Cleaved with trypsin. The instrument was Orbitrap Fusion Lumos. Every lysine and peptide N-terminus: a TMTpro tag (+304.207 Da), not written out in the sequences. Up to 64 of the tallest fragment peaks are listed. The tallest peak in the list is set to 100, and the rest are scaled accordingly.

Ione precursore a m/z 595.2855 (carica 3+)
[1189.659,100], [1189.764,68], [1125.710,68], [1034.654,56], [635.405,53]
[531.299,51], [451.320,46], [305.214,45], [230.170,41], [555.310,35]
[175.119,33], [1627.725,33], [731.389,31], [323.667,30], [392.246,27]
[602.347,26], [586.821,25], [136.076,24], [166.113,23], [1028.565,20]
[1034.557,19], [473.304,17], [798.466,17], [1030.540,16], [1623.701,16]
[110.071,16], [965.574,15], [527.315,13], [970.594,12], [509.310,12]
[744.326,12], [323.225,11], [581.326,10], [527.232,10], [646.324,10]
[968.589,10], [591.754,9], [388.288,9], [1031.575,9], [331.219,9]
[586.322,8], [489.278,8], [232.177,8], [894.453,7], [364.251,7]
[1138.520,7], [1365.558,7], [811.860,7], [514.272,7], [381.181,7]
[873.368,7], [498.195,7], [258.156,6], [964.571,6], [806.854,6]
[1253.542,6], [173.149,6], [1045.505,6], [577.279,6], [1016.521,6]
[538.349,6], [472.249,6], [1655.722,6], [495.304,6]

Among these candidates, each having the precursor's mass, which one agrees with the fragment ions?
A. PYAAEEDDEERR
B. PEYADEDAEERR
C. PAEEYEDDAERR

C - PAEEYEDDAERR. Matched b and y ion counts: 3 for A, 4 for B and 15 for C.

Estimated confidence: 99%
Peaks accounted for: 136.076 = imm Y; 166.113 = y2++; 175.119 = y1; 305.214 = cleaved tag; 323.667 = y5++; 331.219 = y2; 381.181 = y6++; 473.304 = b2; 514.272 = y4-NH3; 527.232 = y8++; 531.299 = y4; 591.754 = y9++; 602.347 = b3; 646.324 = y5; 731.389 = b4; 744.326 = y6-NH3; 873.368 = y7-NH3; 894.453 = b5; 1138.520 = b7; 1253.542 = b8; 1365.558 = y11-NH3